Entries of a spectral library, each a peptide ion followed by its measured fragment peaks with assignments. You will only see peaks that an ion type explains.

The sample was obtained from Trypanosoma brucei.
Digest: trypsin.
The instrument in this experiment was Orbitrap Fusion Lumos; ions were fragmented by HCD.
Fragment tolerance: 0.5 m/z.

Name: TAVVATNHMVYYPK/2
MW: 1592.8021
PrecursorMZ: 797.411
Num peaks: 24
136.11 65 immonium Y
145.09 30 a2
147.12 14 y1
173.05 88 b2
244.21 100 y2 or a3
272.16 89 b3
371.27 23 b4
407.29 21 y3
469.50 15 y7 2+
570.28 17 y4
612.39 39 y10 2+
669.30 21 y5
711.66 19 y12 2+
925.48 24 b9
1024.67 15 b10
1051.59 21 y8
1152.64 32 y9
1153.66 18 y9 13C
1187.66 25 b11
1223.68 43 y10
1224.71 27 y10 13C
1322.76 35 y11
1323.72 14 y11 13C
1350.67 20 b12
Reliability: 99%

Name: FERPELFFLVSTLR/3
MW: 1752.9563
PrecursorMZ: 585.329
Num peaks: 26
175.13 18 y1
271.16 8 y2-NH3
389.27 16 y3
433.20 10 b3
458.28 5 y4-H2O
459.22 8 y4-NH3
460.34 11 b7 2+
476.28 96 y4
477.31 23 y4 13C
533.98 8 b8 2+
575.38 100 y5
576.37 36 y5 13C
659.39 28 b5
660.41 8 b5 13C
688.47 58 y6
689.45 20 y6 13C
772.49 43 b6
773.47 19 b6 13C
835.57 31 y7
836.58 15 y7 13C
919.53 66 b7
920.50 33 b7 13C
1066.60 49 b8
1067.60 33 b8 13C
1179.68 17 b9
1180.67 10 b9 13C
Reliability: 99%